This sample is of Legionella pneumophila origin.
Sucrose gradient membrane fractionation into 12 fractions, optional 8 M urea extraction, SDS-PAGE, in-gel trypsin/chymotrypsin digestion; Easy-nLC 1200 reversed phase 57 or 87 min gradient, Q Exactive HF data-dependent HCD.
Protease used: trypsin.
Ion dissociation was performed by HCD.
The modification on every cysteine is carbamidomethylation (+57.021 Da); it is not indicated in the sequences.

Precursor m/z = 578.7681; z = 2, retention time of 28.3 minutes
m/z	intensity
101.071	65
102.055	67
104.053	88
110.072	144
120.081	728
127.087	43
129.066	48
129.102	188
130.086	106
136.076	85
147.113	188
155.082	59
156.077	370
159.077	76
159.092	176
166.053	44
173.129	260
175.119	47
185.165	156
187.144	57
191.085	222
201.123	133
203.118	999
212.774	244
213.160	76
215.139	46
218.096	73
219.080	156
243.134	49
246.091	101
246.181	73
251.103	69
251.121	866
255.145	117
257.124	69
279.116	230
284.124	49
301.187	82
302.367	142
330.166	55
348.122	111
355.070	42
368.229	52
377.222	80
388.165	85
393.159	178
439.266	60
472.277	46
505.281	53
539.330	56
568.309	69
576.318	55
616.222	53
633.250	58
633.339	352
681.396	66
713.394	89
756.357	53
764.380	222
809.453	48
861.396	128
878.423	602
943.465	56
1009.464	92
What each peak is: 147.113 y1 +K | 246.181 y2 +V | 377.222 y3 +M | 505.281 y4 +Q | 576.318 y5 +A | 633.339 y6 +G | 764.380 y7 +M | 878.423 y8 +N | 1009.464 y9 +M | 279.116 b2 +FM | 393.159 b3 +N | 129.102 y1-18 | 130.086 y1-17 | 861.396 y8-17 | 251.121 a2 | 129.066 int(GA) | 218.096 int(MN-28) | 246.091 int(MN) | 257.124 int(GAQ) | 388.165 int(MGAQ) | 101.071 imm Q | 104.053 imm M | 120.081 imm F
Top hit: FMNMGAQMVK [0.99]
Mods: none; Precursor error: -1.9 ppm; Matched intensity: 49%; Cleavages seen: 9 of 9; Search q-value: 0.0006